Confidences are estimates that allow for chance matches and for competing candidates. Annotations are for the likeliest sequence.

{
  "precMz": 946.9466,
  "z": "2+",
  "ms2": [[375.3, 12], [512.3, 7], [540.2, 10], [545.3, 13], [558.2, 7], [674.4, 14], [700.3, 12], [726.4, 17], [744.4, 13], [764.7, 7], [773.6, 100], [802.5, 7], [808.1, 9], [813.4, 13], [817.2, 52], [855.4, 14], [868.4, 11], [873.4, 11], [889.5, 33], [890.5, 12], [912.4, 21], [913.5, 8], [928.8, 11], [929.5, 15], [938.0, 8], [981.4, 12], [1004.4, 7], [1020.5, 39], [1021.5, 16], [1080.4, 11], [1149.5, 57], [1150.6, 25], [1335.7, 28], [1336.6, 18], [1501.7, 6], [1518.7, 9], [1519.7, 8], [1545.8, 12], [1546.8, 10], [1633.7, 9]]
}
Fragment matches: 375.3 = y3 | 545.3 = y5 | 674.4 = y6 | 802.5 = y7 | 1020.5 = y9 | 1149.5 = y10 | 1335.7 = y11 | 1545.8 = y13 | 773.6 = y13 2+ | 817.2 = y14 2+ | 558.2 = b5 | 744.4 = b6 | 1518.7 = b13 | 1633.7 = b14 | 764.7 = y13-H2O 2+ | 808.1 = y14-H2O 2+ | 540.2 = b5-H2O | 726.4 = b6-H2O | 855.4 = b7-H2O | 1501.7 = b13-NH3 | 873.4 = b7 or y8 | 938.0 = p-H2O 2+ | 1021.5 = y9 isotope | 1150.6 = y10 isotope | 1336.6 = y11 isotope | 1519.7 = b13 isotope | 1546.8 = y13 isotope
Interpretation: EMSPLWEM[Oxidation]AQEGIDIK
How sure: 90%
Competing matches: none
Theoretical neutral mass: 1891.8696 Da
Explained intensity: 76%
Backbone bonds with an ion: 10 of 15
Order taken from the database: E1-M2, P4-L5, M8-A9, G12-I13, I15-K16

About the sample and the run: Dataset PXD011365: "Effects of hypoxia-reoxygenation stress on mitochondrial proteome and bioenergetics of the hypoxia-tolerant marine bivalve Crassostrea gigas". Sampled organism(s): Magallana gigas. Experimental condition: material: gill mitochondria; extract: phosphoprotein-enriched mitochondrial proteins. The peptides come from proteins digested with trypsin. Expect fragment mass errors of up to 0.5 m/z.